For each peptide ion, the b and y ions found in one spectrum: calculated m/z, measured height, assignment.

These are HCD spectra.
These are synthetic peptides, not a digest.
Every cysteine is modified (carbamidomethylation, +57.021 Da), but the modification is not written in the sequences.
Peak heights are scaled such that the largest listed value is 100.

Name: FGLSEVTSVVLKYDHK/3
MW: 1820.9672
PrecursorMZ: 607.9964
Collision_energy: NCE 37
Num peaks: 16
147.113 80 y1
205.097 100 b2
284.172 87 y2
318.181 21 b3
544.809 13 y9²⁺
562.262 37 y4
595.332 21 y10²⁺
690.357 51 y5
712.395 15 b13²⁺
734.372 12 b7
752.904 31 y13²⁺
803.441 57 y6
902.509 66 y7
1001.578 14 y8
1088.610 28 y9
1189.658 48 y10

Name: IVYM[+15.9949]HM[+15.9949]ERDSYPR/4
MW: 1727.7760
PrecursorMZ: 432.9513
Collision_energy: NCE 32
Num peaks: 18
175.119 22 y1
213.160 12 b2
272.172 11 y2
397.201 8 y6²⁺
402.849 29 y9³⁺
403.179 19 b9³⁺
451.861 22 y10³⁺
461.723 17 y7²⁺
506.215 41 y11³⁺
522.267 31 y4
523.258 7 b4
535.240 29 y8²⁺
539.238 20 y12³⁺
603.770 100 y9²⁺
604.265 51 b9²⁺
637.294 10 y5
677.287 33 y10²⁺
758.819 13 y11²⁺

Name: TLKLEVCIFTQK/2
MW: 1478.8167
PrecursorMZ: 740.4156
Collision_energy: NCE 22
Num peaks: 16
147.113 6 y1
215.139 8 b2
343.234 9 b3
376.219 22 y3
456.318 32 b4
523.287 22 y4
585.361 21 b5
633.350 100 y10²⁺
684.429 10 b6
796.402 29 y6
895.471 12 y7
957.544 8 b8
1024.513 42 y8
1104.612 8 b9
1137.597 67 y9
1265.692 8 y10

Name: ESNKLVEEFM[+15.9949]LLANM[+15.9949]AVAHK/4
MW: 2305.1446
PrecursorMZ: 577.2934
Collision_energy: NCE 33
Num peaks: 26
147.113 39 y1
217.082 6 b2
284.172 37 y2
336.679 5 y6²⁺
355.209 59 y3
393.700 13 y7²⁺
429.219 47 y8²⁺
454.277 43 y4
459.220 12 b4
459.905 4 y12³⁺
485.761 63 y9²⁺
525.314 57 y5
542.303 56 y10²⁺
572.304 20 b5
612.284 4 b10²⁺
615.820 27 y11²⁺
671.372 24 b6
672.350 25 y6
689.354 13 y12²⁺
786.393 55 y7
800.415 18 b7
857.430 100 y8
929.457 21 b8
970.514 40 y9
1076.526 5 b9
1083.598 17 y10

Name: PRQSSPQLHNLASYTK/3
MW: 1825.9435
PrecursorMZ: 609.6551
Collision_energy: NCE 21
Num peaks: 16
147.113 69 y1
391.201 64 b7²⁺
447.743 28 b8²⁺
467.243 78 y8²⁺
516.273 100 b9²⁺
523.785 22 y9²⁺
569.293 28 y5
573.294 85 b10²⁺
629.836 46 b11²⁺
682.377 17 y6
781.395 78 b7
790.402 24 b14²⁺
796.420 94 y7
840.926 82 b15²⁺
933.479 62 y8
1046.563 19 y9

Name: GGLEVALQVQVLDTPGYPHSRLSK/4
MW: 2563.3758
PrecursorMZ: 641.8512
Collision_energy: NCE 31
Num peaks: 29
147.113 24 y1
228.134 69 b3
357.177 35 b4
381.209 5 y10³⁺
412.741 14 y7²⁺
456.245 26 b5
494.272 9 y8²⁺
522.783 5 y9²⁺
527.282 29 b6
571.309 97 y10²⁺
590.362 5 y5
621.833 80 y11²⁺
640.366 25 b7
679.347 82 y12²⁺
680.041 6 y18³⁺
735.889 100 y13²⁺
768.425 34 b8
785.423 97 y14²⁺
824.474 63 y7
849.452 63 y15²⁺
867.493 15 b9
898.986 38 y16²⁺
963.016 10 y17²⁺
995.552 15 b10
1044.558 4 y9
1055.076 6 y19²⁺
1141.611 25 y10
1242.659 10 y11
1357.686 6 y12

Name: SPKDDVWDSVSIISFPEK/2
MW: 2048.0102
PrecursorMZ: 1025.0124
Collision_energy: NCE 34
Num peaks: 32
147.113 10 y1
185.092 14 b2
276.155 8 y2
313.187 11 b3
373.208 100 y3
428.214 16 b4
520.277 21 y4
543.241 18 b5
607.309 30 y5
608.778 3 b11²⁺
642.309 31 b6
720.393 16 y6
828.389 10 b7
833.477 5 y7
920.509 14 y8
932.970 7 y16²⁺
943.416 12 b8
981.496 5 y17²⁺
1019.577 4 y9
1030.448 5 b9
1106.609 14 y10
1129.516 8 b10
1216.548 6 b11
1221.636 15 y11
1329.632 5 b12
1407.715 27 y12
1442.716 4 b13
1506.784 4 y13
1529.748 2 b14
1621.811 4 y14
1676.817 3 b15
1736.838 4 y15

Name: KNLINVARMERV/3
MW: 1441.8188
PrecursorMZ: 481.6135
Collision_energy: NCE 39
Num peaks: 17
118.086 25 y1
243.145 5 b2
274.187 15 y2
345.689 2 y5²⁺
356.229 3 b3
381.208 5 y6²⁺
403.230 3 y3
430.742 4 y7²⁺
487.764 21 y8²⁺
534.270 9 y4
544.306 35 y9²⁺
583.356 1 b5
585.327 3 b10²⁺
600.848 55 y10²⁺
657.869 100 y11²⁺
761.409 3 y6
974.520 2 y8

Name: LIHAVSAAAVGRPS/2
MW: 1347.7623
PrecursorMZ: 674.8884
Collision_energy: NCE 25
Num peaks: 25
203.103 14 y2
227.175 2 b2
359.204 3 y3
364.234 26 b3
416.225 11 y4
435.271 24 b4
515.294 6 y5
534.340 23 b5
561.804 100 y12²⁺
573.841 30 b12²⁺
586.331 8 y6
618.346 5 y13²⁺
621.372 7 b6
657.368 21 y7
692.409 5 b7
728.405 11 y8
763.446 6 b8
815.437 36 y9
834.483 6 b9
914.505 25 y10
933.552 6 b10
985.543 26 y11
990.573 2 b11
1122.601 4 y12
1146.674 9 b12

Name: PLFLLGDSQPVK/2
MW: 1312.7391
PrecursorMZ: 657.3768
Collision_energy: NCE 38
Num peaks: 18
147.113 23 y1
211.144 100 b2
246.181 8 y2
343.234 75 y3
358.213 61 b3
422.232 2 y8²⁺
471.293 14 y4
471.297 14 b4
558.325 22 y5
584.381 4 b5
673.352 4 y6
730.373 33 y7
756.429 2 b7
843.457 30 y8
843.461 30 b8
956.541 15 y9
1103.609 19 y10
1216.694 6 y11